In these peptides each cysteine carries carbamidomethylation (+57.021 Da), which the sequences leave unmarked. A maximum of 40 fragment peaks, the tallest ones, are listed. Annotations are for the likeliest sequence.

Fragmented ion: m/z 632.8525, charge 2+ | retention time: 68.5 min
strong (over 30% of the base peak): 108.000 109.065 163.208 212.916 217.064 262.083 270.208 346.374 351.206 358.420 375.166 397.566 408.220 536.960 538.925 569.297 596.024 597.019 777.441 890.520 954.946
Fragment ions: b2 (262.08) | b3 (375.17) | y7 (777.44) | y8 (890.52)
Likeliest peptide: M[Oxidation]NLLLEALFGK 90%
Modified residues: oxidation on M1
Chemical formula: C58H97N13O16S
Explained intensity: 21%
Protein: Uncharacterized zinc protease YmfH (ymfH, O31766)
Protein positions: 283-293
Species: Bacillus subtilis
Residues the ladder does not order: M1-N2, L5-K11

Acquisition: The sample under study is from Bacillus subtilis. The study compares the proteome of Bacillus subtilis grown in two biofilm modes, pellicle biofilm and swarming, and the bacterial response to cerium oxide and SiO2 nanoparticles at high and low concentrations in each mode. Shotgun proteomics was used to find differences linked to growth mode, such as sporulation, and to nanoparticle exposure, such as iron homeostasis. Sample conditions: strain: NCIB3610. Peptides were generated by digestion with trypsin. The instrument used was Q Exactive.